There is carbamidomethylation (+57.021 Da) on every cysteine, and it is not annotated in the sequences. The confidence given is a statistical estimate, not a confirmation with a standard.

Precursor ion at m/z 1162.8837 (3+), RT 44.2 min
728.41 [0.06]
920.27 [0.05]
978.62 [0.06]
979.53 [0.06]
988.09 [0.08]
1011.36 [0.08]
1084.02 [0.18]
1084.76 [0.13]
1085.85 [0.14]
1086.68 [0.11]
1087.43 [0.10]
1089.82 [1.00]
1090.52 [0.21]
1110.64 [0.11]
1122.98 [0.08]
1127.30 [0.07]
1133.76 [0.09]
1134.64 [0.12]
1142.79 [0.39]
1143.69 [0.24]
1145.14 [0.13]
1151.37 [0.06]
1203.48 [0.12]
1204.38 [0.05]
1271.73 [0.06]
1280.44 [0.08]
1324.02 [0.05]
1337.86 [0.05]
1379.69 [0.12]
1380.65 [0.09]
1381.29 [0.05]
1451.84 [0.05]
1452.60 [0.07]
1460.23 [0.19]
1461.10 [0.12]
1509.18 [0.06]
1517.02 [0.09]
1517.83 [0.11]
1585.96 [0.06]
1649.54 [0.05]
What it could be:
  GYPHLCSICDLPVHSNKEWSQHINGASHSR [good, 90%]
Modifications: only the fixed ones | Chemical formula: C149H224N48O46S2 | Matched intensity: 50% | Cleavages seen: 9 of 29 | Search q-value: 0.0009 | Protein's organism: Homo sapiens
Annotated peaks:
978.62  y9
1379.69  y12
988.09  y17 2+
1085.85  y19 2+
1142.79  y20 2+
1280.44  y22 2+
1460.23  y25 2+
1517.02  y26 2+
1089.82  y28 3+
1203.48  b10
1133.76  y20-H2O 2+
1204.38  b10 13C
1380.65  y12 13C

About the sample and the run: The sample under study is from Homo sapiens. The enzyme used for digestion was trypsin. Measurements were performed with LTQ Orbitrap Velos as the instrument. Fragment m/z values are accurate only to about 0.5.